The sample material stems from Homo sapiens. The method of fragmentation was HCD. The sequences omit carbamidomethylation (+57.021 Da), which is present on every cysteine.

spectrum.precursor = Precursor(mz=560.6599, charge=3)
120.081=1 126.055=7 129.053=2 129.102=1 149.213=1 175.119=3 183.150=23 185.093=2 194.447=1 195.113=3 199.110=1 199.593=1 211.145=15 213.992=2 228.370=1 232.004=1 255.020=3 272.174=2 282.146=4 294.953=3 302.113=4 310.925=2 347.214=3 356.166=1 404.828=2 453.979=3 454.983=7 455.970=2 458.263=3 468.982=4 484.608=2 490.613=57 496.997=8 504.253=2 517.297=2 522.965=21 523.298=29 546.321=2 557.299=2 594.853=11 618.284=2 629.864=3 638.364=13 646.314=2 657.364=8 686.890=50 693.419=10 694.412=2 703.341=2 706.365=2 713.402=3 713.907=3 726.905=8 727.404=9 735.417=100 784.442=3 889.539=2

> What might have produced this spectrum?
LPPPSPTTPVPAPRPR - 0.99

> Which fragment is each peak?
y1 = 175.119; a2 = 183.150; PS internal = 185.093; PP internal = 195.113; PT internal = 199.110; b2 = 211.145; y2 = 272.174; PPS internal = 282.146; y6++ = 347.214; y13+++ = 458.263; y14+++ = 490.613; y15+++ = 522.965; y15+++ isotope = 523.298; y10++ = 546.321; y11++ = 594.853; y12++ = 638.364; y13++ = 686.890; y6 = 693.419; y14-NH3++ = 726.905; y14-NH3++ isotope = 727.404; y14++ = 735.417; y8 = 889.539